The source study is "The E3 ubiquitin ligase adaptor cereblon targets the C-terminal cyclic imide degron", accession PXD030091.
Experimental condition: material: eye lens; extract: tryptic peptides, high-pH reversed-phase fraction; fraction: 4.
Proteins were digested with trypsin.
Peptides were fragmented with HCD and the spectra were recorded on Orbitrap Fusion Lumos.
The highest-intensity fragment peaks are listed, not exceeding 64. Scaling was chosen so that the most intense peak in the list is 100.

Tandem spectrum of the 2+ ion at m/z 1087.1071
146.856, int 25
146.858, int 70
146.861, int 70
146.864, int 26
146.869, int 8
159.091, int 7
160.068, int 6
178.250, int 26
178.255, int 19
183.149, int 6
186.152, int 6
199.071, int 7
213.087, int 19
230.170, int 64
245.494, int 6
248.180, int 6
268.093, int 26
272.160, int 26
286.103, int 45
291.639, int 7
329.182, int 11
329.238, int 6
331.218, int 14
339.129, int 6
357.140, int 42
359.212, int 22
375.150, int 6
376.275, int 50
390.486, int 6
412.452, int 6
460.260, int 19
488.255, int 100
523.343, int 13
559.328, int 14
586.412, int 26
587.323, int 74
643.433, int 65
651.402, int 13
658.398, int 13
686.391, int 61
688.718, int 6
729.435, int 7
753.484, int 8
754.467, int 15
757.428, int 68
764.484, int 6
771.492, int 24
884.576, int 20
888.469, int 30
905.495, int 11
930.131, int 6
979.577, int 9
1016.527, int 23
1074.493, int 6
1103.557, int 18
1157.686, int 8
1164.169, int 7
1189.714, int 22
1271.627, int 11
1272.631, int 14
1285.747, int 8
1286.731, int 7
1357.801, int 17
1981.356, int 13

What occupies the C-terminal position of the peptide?
Residue: lysine (K).

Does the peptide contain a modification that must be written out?
Yes. The peptide carries the following: a TMT 6/10/11-plex tag on the N-terminus and a TMT 6/10/11-plex tag on K15.

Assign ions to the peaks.
- imm W, 159.091
- cleaved tag, 230.170
- a1, 331.218
- b1, 359.212
- y1, 376.275
- a2, 460.260
- b2, 488.255
- a3, 559.328
- y3, 586.412
- b3, 587.323
- y4, 643.433
- a4, 658.398
- b4, 686.391
- a5, 729.435
- y5-NH3, 754.467
- b5, 757.428
- y5, 771.492
- y6, 884.576
- b6, 888.469
- b7, 1016.527
- b8, 1103.557
- y8, 1157.686
- b9-H2O, 1271.627
- b9-H2O 13C, 1272.631
- y9, 1285.747
- y9 13C, 1286.731

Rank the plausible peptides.
(tmt)-EEVVAMQSWLQGPLK(tmt), almost certain